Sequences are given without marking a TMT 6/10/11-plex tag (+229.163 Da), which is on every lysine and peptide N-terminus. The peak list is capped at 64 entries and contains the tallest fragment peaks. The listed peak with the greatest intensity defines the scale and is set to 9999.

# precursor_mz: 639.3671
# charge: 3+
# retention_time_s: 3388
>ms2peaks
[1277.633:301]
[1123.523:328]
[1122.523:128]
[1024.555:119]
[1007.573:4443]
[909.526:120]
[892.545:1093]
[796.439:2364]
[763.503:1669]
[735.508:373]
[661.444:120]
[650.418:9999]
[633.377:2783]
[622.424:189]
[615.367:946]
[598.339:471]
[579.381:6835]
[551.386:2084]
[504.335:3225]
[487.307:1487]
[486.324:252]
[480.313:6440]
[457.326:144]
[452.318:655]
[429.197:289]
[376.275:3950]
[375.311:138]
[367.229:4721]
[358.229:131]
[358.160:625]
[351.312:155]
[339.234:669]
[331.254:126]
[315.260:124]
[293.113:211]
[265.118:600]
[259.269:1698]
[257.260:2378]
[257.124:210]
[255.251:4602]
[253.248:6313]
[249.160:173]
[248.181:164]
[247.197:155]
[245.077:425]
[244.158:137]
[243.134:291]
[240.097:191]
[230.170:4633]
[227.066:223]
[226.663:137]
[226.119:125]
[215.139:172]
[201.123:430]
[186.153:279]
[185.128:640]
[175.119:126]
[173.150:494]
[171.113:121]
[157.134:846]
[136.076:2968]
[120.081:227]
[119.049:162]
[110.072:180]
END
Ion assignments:
y1 +K 376.275
y2 +Q 504.335
y3 +E 633.377
y4 +Y 796.439
y5 +I 909.526
y6 +D 1024.555
b1 +H 367.229
b2 +L 480.313
b3 +V 579.381
b4 +A 650.418
b5 +L 763.503
b6 +E 892.545
b7 +D 1007.573
y2-18 486.324
y2-17 487.307
y2-17^2 244.158
y3-18 615.367
a1 339.234
a2 452.318
a3 551.386
a4 622.424
a5 735.508
internal AL-28 157.134
internal VA 171.113
internal AL 185.128
internal LE-28 215.139
internal ED-18 227.066
internal LE 243.134
internal ED 245.077
internal YE-28 265.118
internal YE 293.113
internal LED 358.160
internal ALED 429.197
immonium H 110.072
immonium Y 136.076
tag ion 230.170
Call: HLVALEDIYEQK (99%)
Mods: only the fixed ones
Calculated mass: 1915.0821 Da
Bond coverage: 11 of 11
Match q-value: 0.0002
From protein: 4-alpha-glucanotransferase (KIW84_052095, A0A9D5ABI3)

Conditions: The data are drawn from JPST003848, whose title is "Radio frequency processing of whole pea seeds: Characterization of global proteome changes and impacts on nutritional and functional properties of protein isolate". The sample was prepared from Lathyrus oleraceus subsp. oleraceus. Conditions of this sample: material: seed protein isolate. Peptides were generated by digestion with trypsin. Acquisition instrument: Q Exactive.